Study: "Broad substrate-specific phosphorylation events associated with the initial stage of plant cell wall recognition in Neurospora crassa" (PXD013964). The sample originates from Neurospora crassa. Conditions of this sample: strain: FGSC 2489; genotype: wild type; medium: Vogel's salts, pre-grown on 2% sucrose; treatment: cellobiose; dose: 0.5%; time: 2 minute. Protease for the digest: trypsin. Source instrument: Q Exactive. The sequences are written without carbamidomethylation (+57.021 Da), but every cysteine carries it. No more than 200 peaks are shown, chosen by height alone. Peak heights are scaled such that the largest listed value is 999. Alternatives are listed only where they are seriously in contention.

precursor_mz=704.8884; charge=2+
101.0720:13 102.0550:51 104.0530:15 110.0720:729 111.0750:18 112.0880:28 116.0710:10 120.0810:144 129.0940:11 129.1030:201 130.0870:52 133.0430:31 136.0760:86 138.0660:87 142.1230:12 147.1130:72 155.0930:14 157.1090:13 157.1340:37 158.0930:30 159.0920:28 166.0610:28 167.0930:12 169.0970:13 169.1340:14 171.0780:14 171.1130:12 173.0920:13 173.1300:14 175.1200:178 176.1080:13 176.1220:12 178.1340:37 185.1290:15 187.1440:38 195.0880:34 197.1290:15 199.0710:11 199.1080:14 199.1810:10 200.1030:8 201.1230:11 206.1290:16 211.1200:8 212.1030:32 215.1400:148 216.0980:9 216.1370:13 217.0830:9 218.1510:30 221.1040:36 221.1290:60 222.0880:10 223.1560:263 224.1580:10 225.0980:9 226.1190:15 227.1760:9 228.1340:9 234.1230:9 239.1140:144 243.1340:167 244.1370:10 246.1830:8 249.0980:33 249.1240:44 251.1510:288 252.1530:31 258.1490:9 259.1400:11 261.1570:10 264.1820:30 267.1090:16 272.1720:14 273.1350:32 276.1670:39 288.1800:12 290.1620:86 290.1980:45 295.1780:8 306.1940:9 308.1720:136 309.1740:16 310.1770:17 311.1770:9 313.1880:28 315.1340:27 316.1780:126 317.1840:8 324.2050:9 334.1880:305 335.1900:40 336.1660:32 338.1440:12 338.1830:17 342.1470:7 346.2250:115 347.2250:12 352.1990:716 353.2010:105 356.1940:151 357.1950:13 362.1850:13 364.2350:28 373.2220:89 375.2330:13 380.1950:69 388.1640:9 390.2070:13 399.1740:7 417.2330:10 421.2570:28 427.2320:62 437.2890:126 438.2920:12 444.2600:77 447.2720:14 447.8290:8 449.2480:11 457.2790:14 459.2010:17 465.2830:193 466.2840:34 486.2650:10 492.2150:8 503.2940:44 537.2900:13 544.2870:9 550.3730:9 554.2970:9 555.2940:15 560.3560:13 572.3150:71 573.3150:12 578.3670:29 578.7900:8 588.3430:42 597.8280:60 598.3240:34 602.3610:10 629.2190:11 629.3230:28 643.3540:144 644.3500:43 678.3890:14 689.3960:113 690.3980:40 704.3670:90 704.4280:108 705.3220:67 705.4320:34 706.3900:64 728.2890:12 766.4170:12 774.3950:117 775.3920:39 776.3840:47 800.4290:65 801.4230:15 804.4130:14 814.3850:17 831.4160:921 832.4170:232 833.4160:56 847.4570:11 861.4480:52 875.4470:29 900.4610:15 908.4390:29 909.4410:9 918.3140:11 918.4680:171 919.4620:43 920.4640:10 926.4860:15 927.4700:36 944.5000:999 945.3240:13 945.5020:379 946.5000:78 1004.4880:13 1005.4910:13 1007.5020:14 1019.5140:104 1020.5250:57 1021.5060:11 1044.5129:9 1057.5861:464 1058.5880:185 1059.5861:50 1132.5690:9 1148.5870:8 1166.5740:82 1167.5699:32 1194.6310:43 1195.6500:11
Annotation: y1 +R = 175.1200 | y2 +T = 276.1670 | y3 +P = 373.2220 | y4 +A = 444.2600 | y5 +Q = 572.3150 | y6 +A = 643.3540 | y7 +M = 774.3950 | y8 +G = 831.4160 | y9 +L = 944.5000 | y10 +L = 1057.5861 | y11++ +H = 597.8280 | b2 +LT = 215.1400 | b3 +H = 352.1990 | b4 +L = 465.2830 | b5 +L = 578.3670 | y1-H2O = 157.1090 | y1-NH3 = 158.0930 | y2-NH3 = 259.1400 | y3-NH3 = 356.1940 | y4-NH3 = 427.2320 | y5-NH3 = 555.2940 | y8-NH3 = 814.3850 | y9-H2O = 926.4860 | y9-NH3 = 927.4700 | b2-H2O = 197.1290 | b3-H2O = 334.1880 | b4-H2O = 447.2720 | b5-H2O = 560.3560 | a2 = 187.1440 | a3 = 324.2050 | a4 = 437.2890 | a5 = 550.3730 | AP internal = 169.0970 | LG internal = 171.1130 | PT internal = 199.1080 | LL-CO internal = 199.1810 | AQ internal = 200.1030 | TH-CO internal = 211.1200 | TH-H2O internal = 221.1040 | HL-CO internal = 223.1560 | LL internal = 227.1760 | TH internal = 239.1140 | HL internal = 251.1510 | HLL internal = 364.2350 | GMAQ internal = 388.1640 | HLLG internal = 421.2570 | imm Q = 101.0720 | imm M = 104.0530 | imm H = 110.0720 | imm R-NH3 = 112.0880 | imm H 13C = 111.0750 | y1 13C = 176.1220 | HL-CO internal 13C = 224.1580 | HL internal 13C = 252.1530 | b3-H2O 13C = 335.1900 | b3 13C = 353.2010 | y3-NH3 13C = 357.1950 | a4 13C = 438.2920 | b4 13C = 466.2840 | y5 13C = 573.3150 | y11++ 13C = 598.3240 | y7 13C = 775.3920 | y8 13C = 832.4170 | y8 13C2 = 833.4160 | y9 13C = 945.5020 | y9 13C2 = 946.5000 | y10 13C = 1058.5880 | y10 13C2 = 1059.5861
Sequences that fit:
#1 LTHLLGMAQAPTR - 99%
Mods: none | Chemical formula: C61H105N19O17S | Share of listed intensity explained: 66% | Organism: Neurospora crassa | Precursor neutral mass: 1407.762 Da